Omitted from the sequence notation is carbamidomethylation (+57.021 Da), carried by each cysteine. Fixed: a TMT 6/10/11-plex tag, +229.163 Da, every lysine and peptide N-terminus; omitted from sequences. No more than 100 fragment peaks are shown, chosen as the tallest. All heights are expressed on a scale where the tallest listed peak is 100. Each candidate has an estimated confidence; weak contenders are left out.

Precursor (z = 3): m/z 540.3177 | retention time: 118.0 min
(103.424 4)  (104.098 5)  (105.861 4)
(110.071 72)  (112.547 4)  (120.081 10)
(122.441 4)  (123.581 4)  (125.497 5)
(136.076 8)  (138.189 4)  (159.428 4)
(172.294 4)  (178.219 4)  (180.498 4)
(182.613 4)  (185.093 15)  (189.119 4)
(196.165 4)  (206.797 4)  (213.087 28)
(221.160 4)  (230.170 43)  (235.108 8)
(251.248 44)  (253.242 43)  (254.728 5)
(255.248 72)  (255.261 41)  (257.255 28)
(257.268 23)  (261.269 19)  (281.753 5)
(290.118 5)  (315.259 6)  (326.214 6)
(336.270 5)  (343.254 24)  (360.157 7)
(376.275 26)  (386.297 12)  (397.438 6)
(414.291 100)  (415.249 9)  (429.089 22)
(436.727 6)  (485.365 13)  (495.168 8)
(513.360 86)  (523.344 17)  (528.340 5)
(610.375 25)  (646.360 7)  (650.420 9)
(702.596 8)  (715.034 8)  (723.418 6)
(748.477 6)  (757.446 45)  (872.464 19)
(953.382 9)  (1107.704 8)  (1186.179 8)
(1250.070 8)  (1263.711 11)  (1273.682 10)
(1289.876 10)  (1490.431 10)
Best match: LAVHPDFSFK, 99%
PTMs: only the fixed ones | Error: +1.7 ppm | Explained intensity: 51% | Backbone bonds with an ion: 9 of 9 | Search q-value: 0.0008 | Protein: Oxidoreductase NAD-binding domain-containing protein 1 (A0A3Q2E1F3) | Residues: 79-88 | Protein's organism: Cyprinodon variegatus | Measured neutral mass: 1617.931 Da | Order not shown by the fragments: none
Peak identities: y1 376.275, y2 523.344, y3 610.375, y4 757.446, y5 872.464, b1 343.254, b2 414.291, b3 513.360, b4 650.420, a1 315.259, a2 386.297, a3 485.365, internal PD-CO 185.093, internal PD 213.087, internal FS 235.108, internal PDF 360.157, immonium H 110.071, immonium F 120.081, tag ion 230.170

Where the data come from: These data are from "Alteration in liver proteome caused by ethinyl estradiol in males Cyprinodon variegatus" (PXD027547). The sample material stems from Cyprinodon variegatus. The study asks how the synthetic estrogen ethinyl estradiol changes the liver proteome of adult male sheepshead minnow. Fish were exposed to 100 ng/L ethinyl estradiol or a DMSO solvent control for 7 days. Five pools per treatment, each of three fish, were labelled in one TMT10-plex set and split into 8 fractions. Sample details: run type: fraction series; material: liver; sex: male; TMT mix: 5 ethinyl estradiol 100 ng/L pools and 5 solvent control (DMSO) pools; time: 7 days exposure. Enzymatic digestion was performed using trypsin. Spectra from LTQ Orbitrap Elite.